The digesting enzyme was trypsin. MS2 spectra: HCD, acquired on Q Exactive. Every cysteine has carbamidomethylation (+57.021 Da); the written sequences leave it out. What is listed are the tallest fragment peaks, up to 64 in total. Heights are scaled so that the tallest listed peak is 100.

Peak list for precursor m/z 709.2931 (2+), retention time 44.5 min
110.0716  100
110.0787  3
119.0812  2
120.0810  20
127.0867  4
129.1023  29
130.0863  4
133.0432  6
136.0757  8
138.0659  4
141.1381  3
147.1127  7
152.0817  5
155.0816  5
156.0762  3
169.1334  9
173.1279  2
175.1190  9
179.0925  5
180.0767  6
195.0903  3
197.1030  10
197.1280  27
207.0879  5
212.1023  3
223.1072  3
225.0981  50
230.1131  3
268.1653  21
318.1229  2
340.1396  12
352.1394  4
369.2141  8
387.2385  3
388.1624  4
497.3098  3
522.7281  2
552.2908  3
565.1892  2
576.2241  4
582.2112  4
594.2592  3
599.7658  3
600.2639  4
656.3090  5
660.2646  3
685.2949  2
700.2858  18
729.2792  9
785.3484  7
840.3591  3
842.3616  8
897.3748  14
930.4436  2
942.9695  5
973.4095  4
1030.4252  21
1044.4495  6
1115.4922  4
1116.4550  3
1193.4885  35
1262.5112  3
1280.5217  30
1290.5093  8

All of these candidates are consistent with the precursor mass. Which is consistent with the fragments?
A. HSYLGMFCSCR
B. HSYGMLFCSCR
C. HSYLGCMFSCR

HSYGMLFCSCR (B).

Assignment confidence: confident
What each peak is: y1 at 175.1190; y4 at 582.2112; y5 at 729.2792; y6 at 842.3616; y7 at 973.4095; y8 at 1030.4252; y9 at 1193.4885; y10 at 1280.5217; b2 at 225.0981; b3 at 388.1624; b5 at 576.2241; y2-17 at 318.1229; y4-17 at 565.1892; y10-18 at 1262.5112; b2-18 at 207.0879; a2 at 197.1030; precursor-18^2+ at 700.2858; H immonium at 110.0716; F immonium at 120.0810; C(cam) immonium at 133.0432; Y immonium at 136.0757